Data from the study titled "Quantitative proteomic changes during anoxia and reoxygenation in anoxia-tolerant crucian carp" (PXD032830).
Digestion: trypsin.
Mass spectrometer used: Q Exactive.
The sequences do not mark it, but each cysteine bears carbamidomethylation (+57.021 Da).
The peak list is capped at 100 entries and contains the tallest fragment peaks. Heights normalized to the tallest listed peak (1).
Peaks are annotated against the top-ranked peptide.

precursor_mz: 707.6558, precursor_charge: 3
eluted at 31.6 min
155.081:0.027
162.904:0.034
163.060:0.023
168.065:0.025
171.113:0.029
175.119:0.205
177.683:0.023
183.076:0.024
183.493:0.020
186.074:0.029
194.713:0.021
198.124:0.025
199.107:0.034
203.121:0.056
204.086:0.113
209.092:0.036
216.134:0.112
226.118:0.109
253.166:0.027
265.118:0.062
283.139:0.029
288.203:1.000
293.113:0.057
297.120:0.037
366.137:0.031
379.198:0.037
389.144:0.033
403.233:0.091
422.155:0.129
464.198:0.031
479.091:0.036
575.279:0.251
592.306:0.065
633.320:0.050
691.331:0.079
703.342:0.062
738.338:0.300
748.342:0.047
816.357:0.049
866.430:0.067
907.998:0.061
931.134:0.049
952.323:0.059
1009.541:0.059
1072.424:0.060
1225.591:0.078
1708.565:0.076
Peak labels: y1 at 175.12, y2 at 288.20, y3 at 403.23, y5 at 575.28, y6 at 738.34, y7 at 866.43, y11 at 1225.59, b2 at 216.13, b3 at 379.20, b2-H2O at 198.12, b2-NH3 at 199.11, int(YE-CO) at 265.12, int(YE) at 293.11, int(YEE) at 422.16
Putative peptide: SKYEEMQSSANKYGDDLR
Conf.: very high, 99%
Modifications: none | Molecular formula: C88H137N25O34S | Mass error: -1.2 ppm | Explained intensity: 62% | Cleavages seen: 9 of 17 | Observed mass: 2119.946 Da